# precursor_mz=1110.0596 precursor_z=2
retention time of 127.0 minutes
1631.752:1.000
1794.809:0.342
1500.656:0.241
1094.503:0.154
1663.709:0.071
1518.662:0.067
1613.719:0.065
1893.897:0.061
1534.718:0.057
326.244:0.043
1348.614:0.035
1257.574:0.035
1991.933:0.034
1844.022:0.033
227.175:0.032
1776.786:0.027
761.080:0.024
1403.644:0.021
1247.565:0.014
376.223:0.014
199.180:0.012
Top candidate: LLVVYPWTQRYFDSFGDL
Probability: 0.90
Elemental formula: C108H151N23O28 | Precursor mass error: -2.4 ppm | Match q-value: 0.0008 | Precursor neutral mass: 2218.105 Da | Order not shown by the fragments: P6-W7, Q9-L18
Identified fragments: 1247.565 y10 | 1348.614 y11 | 1631.752 y13 | 1794.809 y14 | 1893.897 y15 | 227.175 b2 | 326.244 b3 | 1776.786 y14-H2O | 199.180 a2

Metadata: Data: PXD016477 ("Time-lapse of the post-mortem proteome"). Species of origin: Mus musculus. The sample: strain: CBB6F1; material: mandible (dentary); genotype: wild type; treatment: post-mortem at 21 °C; time: 24 h post-mortem. For digestion, trypsin was used. The experiment used Q Exactive as its mass spectrometer.